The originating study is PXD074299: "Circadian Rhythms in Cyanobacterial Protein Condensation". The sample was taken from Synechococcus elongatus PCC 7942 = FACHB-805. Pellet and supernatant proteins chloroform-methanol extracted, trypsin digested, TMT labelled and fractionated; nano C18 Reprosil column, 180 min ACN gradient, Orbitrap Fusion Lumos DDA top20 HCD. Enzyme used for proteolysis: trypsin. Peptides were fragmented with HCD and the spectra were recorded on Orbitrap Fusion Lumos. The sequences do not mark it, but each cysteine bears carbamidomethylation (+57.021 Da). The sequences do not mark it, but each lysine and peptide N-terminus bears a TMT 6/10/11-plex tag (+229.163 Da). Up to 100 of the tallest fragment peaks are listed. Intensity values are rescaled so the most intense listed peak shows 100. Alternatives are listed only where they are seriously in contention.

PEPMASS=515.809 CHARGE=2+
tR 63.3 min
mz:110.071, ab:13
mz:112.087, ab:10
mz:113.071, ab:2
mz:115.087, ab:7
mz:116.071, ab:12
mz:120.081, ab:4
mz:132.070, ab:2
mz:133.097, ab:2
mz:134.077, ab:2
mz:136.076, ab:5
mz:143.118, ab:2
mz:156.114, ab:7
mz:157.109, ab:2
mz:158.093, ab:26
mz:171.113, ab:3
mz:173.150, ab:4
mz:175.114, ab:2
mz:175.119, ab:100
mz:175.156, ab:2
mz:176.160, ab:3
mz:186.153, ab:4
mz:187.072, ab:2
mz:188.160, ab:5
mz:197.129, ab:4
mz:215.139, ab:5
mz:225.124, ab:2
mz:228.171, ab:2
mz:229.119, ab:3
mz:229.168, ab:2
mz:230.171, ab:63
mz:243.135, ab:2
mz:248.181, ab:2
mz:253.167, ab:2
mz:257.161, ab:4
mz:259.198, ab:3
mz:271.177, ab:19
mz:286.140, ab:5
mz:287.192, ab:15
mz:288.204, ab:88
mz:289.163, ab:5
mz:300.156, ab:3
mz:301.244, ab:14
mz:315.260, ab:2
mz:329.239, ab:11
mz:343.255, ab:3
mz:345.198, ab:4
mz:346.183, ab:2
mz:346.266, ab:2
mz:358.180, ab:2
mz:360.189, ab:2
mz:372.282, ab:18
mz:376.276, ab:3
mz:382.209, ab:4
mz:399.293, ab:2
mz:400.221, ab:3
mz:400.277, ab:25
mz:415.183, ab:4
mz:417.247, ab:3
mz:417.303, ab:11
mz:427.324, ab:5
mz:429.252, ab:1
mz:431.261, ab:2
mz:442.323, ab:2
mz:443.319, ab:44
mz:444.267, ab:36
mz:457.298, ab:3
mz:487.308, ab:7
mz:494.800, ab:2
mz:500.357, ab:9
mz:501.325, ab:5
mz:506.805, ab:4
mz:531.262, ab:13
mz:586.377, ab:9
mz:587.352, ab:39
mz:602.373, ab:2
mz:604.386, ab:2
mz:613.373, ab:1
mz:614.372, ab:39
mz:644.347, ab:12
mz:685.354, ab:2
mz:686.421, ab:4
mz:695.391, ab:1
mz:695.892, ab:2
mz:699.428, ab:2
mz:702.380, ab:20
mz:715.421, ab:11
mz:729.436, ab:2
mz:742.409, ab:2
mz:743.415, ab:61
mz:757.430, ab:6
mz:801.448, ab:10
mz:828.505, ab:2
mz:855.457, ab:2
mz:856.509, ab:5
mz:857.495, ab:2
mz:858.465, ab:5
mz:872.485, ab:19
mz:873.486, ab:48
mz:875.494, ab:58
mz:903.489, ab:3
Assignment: VDAVELR
Est. probability: 0.98
Mods: only the fixed ones; Calculated monoisotopic mass: 1029.6021 Da; Share of listed intensity explained: 56%; Bonds covered: 5 of 6; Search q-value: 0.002; Measured neutral mass: 1029.603 Da; Residues whose order the peaks leave open: A3-V4
Explained peaks: 175.119 = y1, 288.204 = y2, 230.171 = cleaved tag, 743.415 = b5, 587.352 = y5, 614.372 = b4, 444.267 = b2, 158.093 = y1-NH3, 702.380 = y6, 271.177 = y2-NH3, 301.244 = a1, 715.421 = a5, 329.239 = b1, 112.087 = immonium R-NH3, 586.377 = a4, 487.308 = a3, 286.140 = int. DAV, 215.139 = int. EL-CO, 506.805 = parent-H2O(2+), 415.183 = int. DAVE, 417.247 = y3, 400.221 = y3-NH3, 229.119 = int. VE, 171.113 = int. AV, 300.156 = int. AVE, 157.109 = y1-H2O, 243.135 = int. EL, 685.354 = y6-NH3, 187.072 = int. DA, 143.118 = int. AV-CO, 225.124 = int. EL-H2O